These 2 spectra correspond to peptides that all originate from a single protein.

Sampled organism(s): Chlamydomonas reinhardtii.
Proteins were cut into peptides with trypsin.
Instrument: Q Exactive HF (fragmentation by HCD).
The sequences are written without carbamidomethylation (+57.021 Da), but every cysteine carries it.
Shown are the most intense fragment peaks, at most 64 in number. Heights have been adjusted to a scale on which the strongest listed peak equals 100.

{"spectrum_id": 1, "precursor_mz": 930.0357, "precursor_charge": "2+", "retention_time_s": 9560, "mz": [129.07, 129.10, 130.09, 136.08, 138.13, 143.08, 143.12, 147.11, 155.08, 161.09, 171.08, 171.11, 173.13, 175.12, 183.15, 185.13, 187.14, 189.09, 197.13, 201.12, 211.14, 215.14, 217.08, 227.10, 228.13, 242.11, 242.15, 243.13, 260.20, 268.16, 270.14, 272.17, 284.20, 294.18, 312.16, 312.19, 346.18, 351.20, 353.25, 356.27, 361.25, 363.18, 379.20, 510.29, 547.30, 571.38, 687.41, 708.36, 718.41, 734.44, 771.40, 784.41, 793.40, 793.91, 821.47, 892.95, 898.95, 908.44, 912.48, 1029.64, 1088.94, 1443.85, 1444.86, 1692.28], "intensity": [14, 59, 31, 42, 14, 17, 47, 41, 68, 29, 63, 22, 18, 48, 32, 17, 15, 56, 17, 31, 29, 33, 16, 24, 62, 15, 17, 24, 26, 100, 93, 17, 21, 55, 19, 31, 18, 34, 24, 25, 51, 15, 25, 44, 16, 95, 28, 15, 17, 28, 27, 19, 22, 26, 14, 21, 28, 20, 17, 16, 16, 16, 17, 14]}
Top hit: STVQPGLLELSYPITIK, almost certain, 99%
Peak annotations: y1-H2O (129.10); y1-NH3 (130.09); Y immonium (136.08); y1 (147.11); a2 (161.09); b2-H2O (171.08); b2 (189.09); y2 (260.20); int. PGL (268.16); b3-H2O (270.14); int. GLL (284.20); int. PIT-H2O (294.18); int. PIT (312.19); y3 (361.25); int. PGLLE (510.29); y5 (571.38); y6 (734.44); y7 (821.47); y13 (1443.85); y13+i (1444.86)

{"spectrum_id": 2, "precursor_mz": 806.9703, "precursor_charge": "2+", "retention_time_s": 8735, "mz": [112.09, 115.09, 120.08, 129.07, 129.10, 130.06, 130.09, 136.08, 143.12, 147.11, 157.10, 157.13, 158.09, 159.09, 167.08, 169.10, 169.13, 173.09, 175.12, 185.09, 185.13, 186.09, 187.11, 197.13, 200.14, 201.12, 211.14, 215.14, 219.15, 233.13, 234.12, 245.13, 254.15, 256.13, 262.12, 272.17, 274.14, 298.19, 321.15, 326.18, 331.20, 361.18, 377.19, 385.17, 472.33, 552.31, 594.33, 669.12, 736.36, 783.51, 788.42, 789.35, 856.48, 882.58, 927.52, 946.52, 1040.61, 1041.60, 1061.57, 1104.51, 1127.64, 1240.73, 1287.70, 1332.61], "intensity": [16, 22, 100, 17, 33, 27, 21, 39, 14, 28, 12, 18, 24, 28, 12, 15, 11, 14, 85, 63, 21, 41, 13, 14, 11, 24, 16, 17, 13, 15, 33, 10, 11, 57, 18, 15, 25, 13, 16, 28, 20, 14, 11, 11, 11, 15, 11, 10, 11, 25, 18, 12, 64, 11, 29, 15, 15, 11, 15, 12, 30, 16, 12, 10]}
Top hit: TTAVLSLAPSAELLAR, almost certain, 99%
Peak annotations: R-NH3 immonium (112.09); y1-NH3 (158.09); y1 (175.12); b2-H2O (185.09); b3-H2O (256.13); b3 (274.14); int. PSAE (385.17); y4 (472.33); y8 (856.48); y9 (927.52); y10 (1040.61); y11 (1127.64); y12 (1240.73)

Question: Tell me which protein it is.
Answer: Uncharacterized protein (CHLRE_01g025400v5, A0A2K3E6E5).